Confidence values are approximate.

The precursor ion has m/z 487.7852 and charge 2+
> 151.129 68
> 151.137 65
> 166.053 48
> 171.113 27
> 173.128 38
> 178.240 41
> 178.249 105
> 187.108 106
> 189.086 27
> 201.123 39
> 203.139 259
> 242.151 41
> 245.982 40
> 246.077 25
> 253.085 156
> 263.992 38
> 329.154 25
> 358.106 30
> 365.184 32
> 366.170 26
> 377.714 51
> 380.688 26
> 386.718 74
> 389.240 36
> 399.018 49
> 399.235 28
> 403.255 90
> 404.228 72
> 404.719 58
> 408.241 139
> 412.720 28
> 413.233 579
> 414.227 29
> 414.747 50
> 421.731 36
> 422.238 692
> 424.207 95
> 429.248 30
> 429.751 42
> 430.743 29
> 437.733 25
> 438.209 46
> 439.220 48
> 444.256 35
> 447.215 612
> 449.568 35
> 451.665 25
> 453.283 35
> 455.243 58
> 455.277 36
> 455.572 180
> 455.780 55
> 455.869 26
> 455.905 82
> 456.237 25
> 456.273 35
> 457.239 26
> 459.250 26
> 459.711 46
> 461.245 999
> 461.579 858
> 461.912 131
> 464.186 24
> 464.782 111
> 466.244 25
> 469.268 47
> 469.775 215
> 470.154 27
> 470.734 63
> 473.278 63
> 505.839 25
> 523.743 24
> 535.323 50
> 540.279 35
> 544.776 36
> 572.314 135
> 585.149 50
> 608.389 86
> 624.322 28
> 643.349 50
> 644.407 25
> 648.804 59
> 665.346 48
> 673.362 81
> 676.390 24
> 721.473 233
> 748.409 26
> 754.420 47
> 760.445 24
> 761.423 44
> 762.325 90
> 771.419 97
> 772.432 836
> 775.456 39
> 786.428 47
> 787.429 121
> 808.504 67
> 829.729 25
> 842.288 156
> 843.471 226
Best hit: SSRLQTVAL
ID confidence: confident
PTMs: none
Theoretical neutral mass: 973.5556 Da
Precursor error: +0.2 ppm
Matched intensity: 30%
Bond coverage: 5 of 8
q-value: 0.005
Neutral mass: 973.556 Da
Residues the ladder does not order: S1-L4
Ion assignments:
203.139	y2
403.255	y4
444.256	b4
572.314	b5
673.362	b6
772.432	b7
386.718	b7++
843.471	b8
422.238	b8++
754.420	b7-H2O
377.714	b7-H2O++
413.233	b8-H2O++

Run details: organism=Homo sapiens. Sample details: material: CD34-enriched hematopoietic progenitor cells from mobilized blood; clinical group: benign (no hematological malignancy); extract: HLA class I peptides (W6/32 immunoaffinity); method: nano-LC-MS/MS, Orbitrap Fusion Lumos, CID, positive. No protease was added before measurement. Precursors were fragmented using CID.